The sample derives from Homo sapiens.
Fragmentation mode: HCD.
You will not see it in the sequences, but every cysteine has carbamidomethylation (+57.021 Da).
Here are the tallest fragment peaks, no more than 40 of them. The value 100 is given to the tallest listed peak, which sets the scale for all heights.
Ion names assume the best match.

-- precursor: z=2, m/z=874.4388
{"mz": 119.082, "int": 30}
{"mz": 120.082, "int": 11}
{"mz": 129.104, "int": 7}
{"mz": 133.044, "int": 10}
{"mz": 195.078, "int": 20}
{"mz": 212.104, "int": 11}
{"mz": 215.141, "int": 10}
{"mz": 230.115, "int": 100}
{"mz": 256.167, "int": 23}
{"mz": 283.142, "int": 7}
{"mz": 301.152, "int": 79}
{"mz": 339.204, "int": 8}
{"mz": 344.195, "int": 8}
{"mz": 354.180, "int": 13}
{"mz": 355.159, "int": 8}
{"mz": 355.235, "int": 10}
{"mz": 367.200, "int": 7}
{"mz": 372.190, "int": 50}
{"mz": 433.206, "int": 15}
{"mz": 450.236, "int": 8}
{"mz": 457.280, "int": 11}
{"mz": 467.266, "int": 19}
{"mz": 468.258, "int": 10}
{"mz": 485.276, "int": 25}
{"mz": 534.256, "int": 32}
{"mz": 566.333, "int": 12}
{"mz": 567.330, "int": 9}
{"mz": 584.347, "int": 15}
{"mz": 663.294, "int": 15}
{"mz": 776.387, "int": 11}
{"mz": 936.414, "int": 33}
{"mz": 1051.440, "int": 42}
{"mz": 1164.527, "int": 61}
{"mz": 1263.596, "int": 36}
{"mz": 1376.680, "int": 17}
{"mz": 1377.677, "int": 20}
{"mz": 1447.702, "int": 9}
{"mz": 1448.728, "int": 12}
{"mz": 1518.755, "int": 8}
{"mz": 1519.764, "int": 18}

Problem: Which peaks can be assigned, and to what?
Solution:
* 433.206 = y3 +RQ[+0.9840]E
* 534.256 = y4 +T
* 663.294 = y5 +E
* 776.387 = y6 +L
* 936.414 = y7 +C
* 1051.440 = y8 +D
* 1164.527 = y9 +L
* 1263.596 = y10 +V
* 1376.680 = y11 +L
* 1518.755 = y13 +AA
* 230.115 = b2 +TQ
* 301.152 = b3 +A
* 372.190 = b4 +A
* 485.276 = b5 +L
* 584.347 = b6 +V
* 212.104 = b2-H2O
* 283.142 = b3-H2O
* 354.180 = b4-H2O
* 467.266 = b5-H2O
* 566.333 = b6-H2O
* 344.195 = a4
* 457.280 = a5
* 256.167 = internal AAL
* 355.235 = internal AALV
* 133.044 = imm(C(cam))
* 1377.677 = y11 13C

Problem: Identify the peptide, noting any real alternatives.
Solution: {"TQAALVLDCLETRQ[+0.9840]E": "confident"}